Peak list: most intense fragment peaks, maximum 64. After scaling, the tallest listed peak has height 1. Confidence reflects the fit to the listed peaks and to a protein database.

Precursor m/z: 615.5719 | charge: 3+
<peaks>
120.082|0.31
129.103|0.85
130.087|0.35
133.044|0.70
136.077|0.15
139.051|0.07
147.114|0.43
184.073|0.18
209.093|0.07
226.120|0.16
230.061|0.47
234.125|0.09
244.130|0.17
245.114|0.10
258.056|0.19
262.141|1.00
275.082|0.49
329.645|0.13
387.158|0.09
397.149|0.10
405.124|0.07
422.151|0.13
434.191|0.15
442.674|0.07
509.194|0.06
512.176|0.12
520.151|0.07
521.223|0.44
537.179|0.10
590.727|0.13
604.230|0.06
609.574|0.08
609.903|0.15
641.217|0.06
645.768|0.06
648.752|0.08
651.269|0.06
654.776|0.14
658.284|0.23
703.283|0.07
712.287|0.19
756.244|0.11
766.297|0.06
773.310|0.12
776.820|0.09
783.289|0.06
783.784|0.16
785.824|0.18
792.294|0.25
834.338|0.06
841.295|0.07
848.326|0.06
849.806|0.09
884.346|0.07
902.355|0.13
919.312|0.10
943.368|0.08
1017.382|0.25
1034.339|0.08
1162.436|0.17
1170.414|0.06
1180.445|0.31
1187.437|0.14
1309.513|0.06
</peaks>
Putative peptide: C[Carbamidomethyl]NFDKYDEDHSGDDK
Confidence: 99%
Other contenders: none
Modified residues: carbamidomethylation on C1
Calculated monoisotopic mass: 1843.6955 Da
Mass error: -0.9 ppm
Explained intensity: 83%
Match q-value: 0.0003
Neutral mass: 1843.694 Da
Termini: one end was not made by the enzyme
Order not fixed by the main ion series: C1-N2, G12-D13
Matched peaks:
<peaks>
120.082|0.31 "F immonium"
129.103|0.85 "y1-H2O"
130.087|0.35 "y1-NH3"
133.044|0.70 "a1"
136.077|0.15 "Y immonium"
139.051|0.07 "?"
147.114|0.43 "y1"
184.073|0.18 "?"
209.093|0.07 "?"
226.120|0.16 "?"
230.061|0.47 "?"
234.125|0.09 "?"
244.130|0.17 "y2-H2O"
245.114|0.10 "y2-NH3"
258.056|0.19 "b2-NH3"
262.141|1.00 "y2"
275.082|0.49 "b2"
329.645|0.13 "y6 2+"
387.158|0.09 "y7 2+"
397.149|0.10 "int(DHSG)"
405.124|0.07 "b3-NH3"
422.151|0.13 "b3"
434.191|0.15 "y4"
442.674|0.07 "y8-H2O 2+"
509.194|0.06 "y9 2+"
512.176|0.12 "?"
520.151|0.07 "b4-NH3"
521.223|0.44 "y5"
537.179|0.10 "b4"
590.727|0.13 "y10 2+"
604.230|0.06 "?"
609.574|0.08 "precursor-H2O 3+"
609.903|0.15 "precursor-NH3 3+"
641.217|0.06 "?"
645.768|0.06 "y11-H2O 2+"
648.752|0.08 "?"
651.269|0.06 "?"
654.776|0.14 "y11 2+"
658.284|0.23 "y6"
703.283|0.07 "y12-H2O 2+"
712.287|0.19 "y12 2+"
756.244|0.11 "?"
766.297|0.06 "?"
773.310|0.12 "y7"
776.820|0.09 "y13-H2O 2+"
783.289|0.06 "b13-H2O 2+"
783.784|0.16 "b13-NH3 2+"
785.824|0.18 "y13 2+"
792.294|0.25 "b13 2+"
834.338|0.06 "y14-NH3 2+"
841.295|0.07 "b14-NH3 2+"
848.326|0.06 "?"
849.806|0.09 "b14 2+"
884.346|0.07 "y8-H2O"
902.355|0.13 "y8"
919.312|0.10 "?"
943.368|0.08 "b7"
1017.382|0.25 "y9"
1034.339|0.08 "?"
1162.436|0.17 "y10-H2O"
1170.414|0.06 "b9-NH3"
1180.445|0.31 "y10"
1187.437|0.14 "b9"
1309.513|0.06 "?"
</peaks>

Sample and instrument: Digestion protease: trypsin. For these measurements the instrument was Orbitrap Exploris 480 and fragmentation was done by HCD.